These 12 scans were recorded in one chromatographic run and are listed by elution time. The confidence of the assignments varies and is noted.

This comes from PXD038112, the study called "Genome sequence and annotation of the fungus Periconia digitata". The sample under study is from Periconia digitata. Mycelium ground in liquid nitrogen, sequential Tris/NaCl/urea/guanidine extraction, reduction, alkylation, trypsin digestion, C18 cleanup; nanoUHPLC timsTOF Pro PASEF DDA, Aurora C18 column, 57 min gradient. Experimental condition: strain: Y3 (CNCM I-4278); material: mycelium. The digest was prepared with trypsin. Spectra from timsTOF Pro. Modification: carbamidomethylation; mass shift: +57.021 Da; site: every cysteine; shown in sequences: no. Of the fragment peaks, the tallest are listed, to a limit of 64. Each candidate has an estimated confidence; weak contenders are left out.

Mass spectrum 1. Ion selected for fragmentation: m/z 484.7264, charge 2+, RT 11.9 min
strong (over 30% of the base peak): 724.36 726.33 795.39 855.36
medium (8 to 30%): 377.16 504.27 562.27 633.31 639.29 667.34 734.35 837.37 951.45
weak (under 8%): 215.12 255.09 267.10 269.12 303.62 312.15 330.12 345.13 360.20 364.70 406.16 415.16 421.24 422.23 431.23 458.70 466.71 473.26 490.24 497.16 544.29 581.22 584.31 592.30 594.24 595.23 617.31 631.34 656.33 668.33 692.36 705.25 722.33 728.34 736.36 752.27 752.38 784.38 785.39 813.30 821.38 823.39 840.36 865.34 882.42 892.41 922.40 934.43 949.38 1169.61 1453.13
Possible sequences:
- LESYVDDK: high
Formula: C42H65N9O17
Calculated monoisotopic mass: 967.4498 Da
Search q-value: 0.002
Matched peaks: 312.15 b3-H2O; 377.16 y3; 592.30 b5; 639.29 y5; 726.33 y6; 837.37 y7-H2O; 855.36 y7
Probably co-isolated: SSAGYDLTR [z=2] - 504.27 y4; 581.22 b6; 667.34 y5; 724.36 y6; 795.39 y7; 882.42 y8

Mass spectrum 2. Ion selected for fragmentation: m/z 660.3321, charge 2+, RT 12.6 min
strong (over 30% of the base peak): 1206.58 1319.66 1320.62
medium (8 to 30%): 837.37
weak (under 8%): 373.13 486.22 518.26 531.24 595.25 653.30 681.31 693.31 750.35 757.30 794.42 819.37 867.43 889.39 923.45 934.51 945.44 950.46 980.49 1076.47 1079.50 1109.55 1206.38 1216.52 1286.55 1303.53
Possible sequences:
- IPEGESSTSIATK: high
Formula: C55H94N14O23
Calculated monoisotopic mass: 1318.6616 Da
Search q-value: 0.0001
Matched peaks: 794.42 y8; 923.45 y9; 980.49 y10; 1109.55 y11; 1206.58 y12

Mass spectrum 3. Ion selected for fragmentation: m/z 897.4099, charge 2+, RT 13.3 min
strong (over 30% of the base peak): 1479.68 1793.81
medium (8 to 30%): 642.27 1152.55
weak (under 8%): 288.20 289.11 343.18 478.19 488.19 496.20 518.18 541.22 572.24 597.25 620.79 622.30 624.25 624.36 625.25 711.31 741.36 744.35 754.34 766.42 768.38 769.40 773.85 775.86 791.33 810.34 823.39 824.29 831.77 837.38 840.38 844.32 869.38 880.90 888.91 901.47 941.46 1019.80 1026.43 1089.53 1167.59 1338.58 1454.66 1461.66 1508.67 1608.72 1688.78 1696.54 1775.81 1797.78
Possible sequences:
- ANEPETPSAEPTNPDPK: high
Formula: C75H116N20O31
Calculated monoisotopic mass: 1792.8115 Da
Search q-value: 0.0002
Matched peaks: 541.22 b5; 624.25 b6-H2O; 625.25 b6-NH3; 642.27 b6; 768.38 y7; 888.91 precursor-NH3++; 1026.43 b10; 1152.55 y11; 1338.58 b13; 1461.66 y14-H2O; 1479.68 y14; 1608.72 y15; 1793.81 precursor

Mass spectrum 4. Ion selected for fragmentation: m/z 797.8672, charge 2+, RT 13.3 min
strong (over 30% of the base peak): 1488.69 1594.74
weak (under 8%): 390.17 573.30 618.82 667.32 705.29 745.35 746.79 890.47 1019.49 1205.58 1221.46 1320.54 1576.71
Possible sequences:
- FNGAWESGNEEVKK: high
Formula: C70H103N19O24
Calculated monoisotopic mass: 1593.7423 Da
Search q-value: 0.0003
Matched peaks: 390.17 b4; 667.32 y12++; 705.29 b6; 890.47 y8; 1019.49 y9; 1205.58 y10; 1221.46 b11; 1320.54 b12; 1594.74 precursor

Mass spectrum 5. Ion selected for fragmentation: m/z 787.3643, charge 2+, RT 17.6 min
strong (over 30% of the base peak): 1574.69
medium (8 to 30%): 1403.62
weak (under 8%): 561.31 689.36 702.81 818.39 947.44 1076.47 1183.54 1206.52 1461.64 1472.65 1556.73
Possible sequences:
- IGPTEEEEQGLSER: high
Formula: C64H104N18O28
Calculated monoisotopic mass: 1572.7267 Da
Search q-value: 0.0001
Matched peaks: 689.36 y6; 818.39 y7; 947.44 y8; 1076.47 y9; 1183.54 b11; 1403.62 y12

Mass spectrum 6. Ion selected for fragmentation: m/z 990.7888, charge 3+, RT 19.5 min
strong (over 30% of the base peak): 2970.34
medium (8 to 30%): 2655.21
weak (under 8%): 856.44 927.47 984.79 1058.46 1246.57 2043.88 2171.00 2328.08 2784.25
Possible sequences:
- SVEPTESAADADAKPTSDGDVAPTDAPVEK: low
Matched peaks: 856.44 y8; 927.47 y9; 984.79 precursor-H2O+++; 1058.46 b11; 2043.88 b21; 2328.08 y24; 2655.21 y27; 2784.25 y28; 2970.34 precursor

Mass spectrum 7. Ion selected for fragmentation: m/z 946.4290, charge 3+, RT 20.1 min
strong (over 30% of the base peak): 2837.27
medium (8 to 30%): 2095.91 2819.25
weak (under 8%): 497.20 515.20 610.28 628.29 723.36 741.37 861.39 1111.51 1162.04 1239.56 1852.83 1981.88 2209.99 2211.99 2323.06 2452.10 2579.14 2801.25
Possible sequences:
- EQQELIDEENEQLQGHENSANASPK: high
Formula: C115H181N35O49
Calculated monoisotopic mass: 2836.2747 Da
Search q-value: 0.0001
Matched peaks: 497.20 b4-H2O; 515.20 b4; 610.28 b5-H2O; 628.29 b5; 723.36 b6-H2O; 741.37 b6; 1111.51 y11; 1162.04 y21++; 1239.56 y12; 1852.83 y17; 1981.88 y18; 2209.99 y20; 2323.06 y21; 2452.10 y22; 2837.27 precursor

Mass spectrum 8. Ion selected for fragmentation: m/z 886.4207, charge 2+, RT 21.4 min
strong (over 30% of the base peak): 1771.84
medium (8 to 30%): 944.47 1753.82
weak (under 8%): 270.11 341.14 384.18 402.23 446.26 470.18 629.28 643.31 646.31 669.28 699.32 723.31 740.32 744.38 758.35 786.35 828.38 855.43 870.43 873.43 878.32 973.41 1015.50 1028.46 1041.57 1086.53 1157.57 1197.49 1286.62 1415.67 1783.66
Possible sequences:
- QSAAEQAAAAEAEAASAPK: high
Formula: C72H118N22O30
Calculated monoisotopic mass: 1770.8384 Da
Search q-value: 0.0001
Matched peaks: 270.11 b3-NH3; 341.14 b4-NH3; 402.23 y4; 470.18 b5-NH3; 643.31 y14++; 669.28 b7-NH3; 699.32 y15-NH3++; 740.32 b8-NH3; 744.38 y8; 828.38 b9; 873.43 y9; 944.47 y10; 1015.50 y11; 1028.46 b11; 1086.53 y12; 1157.57 y13; 1771.84 precursor

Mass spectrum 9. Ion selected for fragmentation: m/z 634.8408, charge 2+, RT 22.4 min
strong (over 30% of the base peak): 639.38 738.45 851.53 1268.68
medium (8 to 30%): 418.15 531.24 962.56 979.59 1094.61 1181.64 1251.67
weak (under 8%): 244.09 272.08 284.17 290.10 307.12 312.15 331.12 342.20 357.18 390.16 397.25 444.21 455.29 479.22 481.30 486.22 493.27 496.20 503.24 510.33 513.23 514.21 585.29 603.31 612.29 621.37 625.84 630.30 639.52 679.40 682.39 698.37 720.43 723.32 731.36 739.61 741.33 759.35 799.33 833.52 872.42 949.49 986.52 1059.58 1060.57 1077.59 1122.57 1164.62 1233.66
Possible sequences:
- SSDQLVEIIHK: very high
Formula: C55H93N15O19
Calculated monoisotopic mass: 1267.6772 Da
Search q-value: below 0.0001
Matched peaks: 244.09 int(DQ); 272.08 b3-H2O; 284.17 y2; 290.10 b3; 331.12 int(SDQ); 342.20 int(LVE); 357.18 int(DQL); 390.16 a4; 397.25 y3; 418.15 b4; 444.21 int(SDQL); 481.30 y8-H2O++; 503.24 a5; 510.33 y4; 513.23 b5-H2O; 514.21 b5-NH3; 531.24 b5; 612.29 b6-H2O; 621.37 y5-H2O; 625.84 precursor-H2O++; 630.30 b6; 639.38 y5; 720.43 y6-H2O; 738.45 y6; 741.33 b7-H2O; 759.35 b7; 833.52 y7-H2O; 851.53 y7; 872.42 b8; 962.56 y8-NH3; 979.59 y8; 1077.59 y9-NH3; 1094.61 y9; 1122.57 b10; 1164.62 y10-NH3; 1181.64 y10; 1268.68 precursor

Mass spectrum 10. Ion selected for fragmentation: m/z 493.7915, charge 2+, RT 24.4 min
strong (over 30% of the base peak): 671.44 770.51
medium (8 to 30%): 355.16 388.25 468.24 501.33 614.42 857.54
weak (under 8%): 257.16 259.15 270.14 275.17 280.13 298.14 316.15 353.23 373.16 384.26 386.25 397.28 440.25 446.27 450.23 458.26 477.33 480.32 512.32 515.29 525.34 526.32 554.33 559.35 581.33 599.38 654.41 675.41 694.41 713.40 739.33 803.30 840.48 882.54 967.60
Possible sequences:
- ESVGLILQK: very high
Formula: C44H79N11O14
Calculated monoisotopic mass: 985.5808 Da
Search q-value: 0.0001
Matched peaks: 257.16 y2-H2O; 275.17 y2; 298.14 b3-H2O; 316.15 b3; 355.16 b4-H2O; 373.16 b4; 388.25 y3; 397.28 int(GLIL); 468.24 b5-H2O; 501.33 y4; 581.33 b6-H2O; 614.42 y5; 654.41 y6-NH3; 671.44 y6; 694.41 b7-H2O; 770.51 y7; 840.48 b8; 857.54 y8

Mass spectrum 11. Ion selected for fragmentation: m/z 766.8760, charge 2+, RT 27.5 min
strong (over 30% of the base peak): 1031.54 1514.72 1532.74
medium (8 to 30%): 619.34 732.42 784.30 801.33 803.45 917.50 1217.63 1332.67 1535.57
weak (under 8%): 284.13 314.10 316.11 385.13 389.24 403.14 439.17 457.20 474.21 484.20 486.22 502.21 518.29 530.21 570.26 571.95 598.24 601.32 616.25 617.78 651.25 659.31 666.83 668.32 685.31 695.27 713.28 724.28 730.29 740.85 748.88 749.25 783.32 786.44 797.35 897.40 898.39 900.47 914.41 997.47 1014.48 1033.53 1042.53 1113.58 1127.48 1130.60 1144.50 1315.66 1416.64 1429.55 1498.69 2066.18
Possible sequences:
- AEDSVNNALTETLR: very high
Formula: C62H105N19O26
Calculated monoisotopic mass: 1531.7478 Da
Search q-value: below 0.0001
Matched peaks: 316.11 b3; 385.13 b4-H2O; 389.24 y3; 403.14 b4; 474.21 a5; 484.20 b5-H2O; 502.21 b5; 518.29 y4; 598.24 b6-H2O; 601.32 y5-H2O; 616.25 b6; 619.34 y5; 666.83 y12++; 713.28 b7-NH3; 730.29 b7; 732.42 y6; 783.32 b8-H2O; 784.30 b8-NH3; 786.44 y7-NH3; 801.33 b8; 803.45 y7; 897.40 b9-NH3; 900.47 y8-NH3; 914.41 b9; 917.50 y8; 997.47 b10-H2O; 1031.54 y9; 1113.58 y10-NH3; 1127.48 b11-NH3; 1130.60 y10; 1144.50 b11; 1217.63 y11; 1315.66 y12-NH3; 1332.67 y12; 1532.74 precursor

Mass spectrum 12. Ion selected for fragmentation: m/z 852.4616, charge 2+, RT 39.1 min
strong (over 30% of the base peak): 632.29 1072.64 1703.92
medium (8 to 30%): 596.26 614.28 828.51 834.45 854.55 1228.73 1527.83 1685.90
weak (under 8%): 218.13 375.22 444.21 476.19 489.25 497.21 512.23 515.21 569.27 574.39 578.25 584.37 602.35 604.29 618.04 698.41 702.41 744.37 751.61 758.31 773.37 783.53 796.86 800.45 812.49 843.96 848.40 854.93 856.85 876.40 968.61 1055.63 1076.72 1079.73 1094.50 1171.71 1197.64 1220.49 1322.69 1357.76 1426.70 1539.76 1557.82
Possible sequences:
- TGSTEGVPFLLLNLDK: high
Formula: C77H126N18O25
Calculated monoisotopic mass: 1702.9142 Da
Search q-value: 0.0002
Matched peaks: 476.19 b5; 515.21 b6-H2O; 602.35 y5; 604.29 a7; 614.28 b7-H2O; 632.29 b7; 698.41 y6-NH3; 828.51 y7; 843.96 precursor-NH3++; 876.40 b9; 1055.63 y9-NH3; 1072.64 y9; 1171.71 y10; 1197.64 b12-H2O; 1228.73 y11; 1357.76 y12; 1527.83 y14-H2O; 1557.82 b15; 1703.92 precursor